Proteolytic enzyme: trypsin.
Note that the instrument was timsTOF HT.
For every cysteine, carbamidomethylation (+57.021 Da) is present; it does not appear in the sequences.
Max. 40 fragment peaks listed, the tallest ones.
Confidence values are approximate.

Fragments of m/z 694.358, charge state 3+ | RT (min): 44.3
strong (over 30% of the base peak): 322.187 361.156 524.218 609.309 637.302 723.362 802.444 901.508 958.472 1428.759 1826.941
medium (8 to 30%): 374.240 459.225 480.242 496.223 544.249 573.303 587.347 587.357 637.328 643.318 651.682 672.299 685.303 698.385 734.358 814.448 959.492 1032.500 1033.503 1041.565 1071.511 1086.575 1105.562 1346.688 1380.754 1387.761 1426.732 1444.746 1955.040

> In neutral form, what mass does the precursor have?
M = (m/z − 1.00728) × 3 = 2080.052 Da.

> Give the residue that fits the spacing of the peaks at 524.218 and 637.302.
Gap: 113.084 | Match: leucine or isoleucine (L/I) | Residue mass: 113.084

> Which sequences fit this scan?
M[Oxidation]VNYIPIEGM[Oxidation]VSQNVLNK (confidence 0.99)

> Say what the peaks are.
361.156 -> b3; 374.240 -> y3; 496.223 -> a4; 524.218 -> b4; 573.303 -> b5-CH4SO; 587.347 -> y5; 609.309 -> a5; 637.302 -> b5; 698.385 -> y6-NH3; 734.358 -> b6; 802.444 -> y7; 901.508 -> y8; 958.472 -> b8-H2O; 1033.503 -> b9; 1041.565 -> y10-CH4SO; 1105.562 -> y10; 1380.754 -> y13-CH4SO; 1426.732 -> y13-H2O; 1444.746 -> y13

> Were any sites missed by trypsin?
Zero.

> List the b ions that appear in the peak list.
b3, b4, b5, b6 and b9.

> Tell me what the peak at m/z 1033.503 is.
What appears at m/z 1033.503 is b9, namely the first 9 residues (MVNYIPIEG), charge 1+.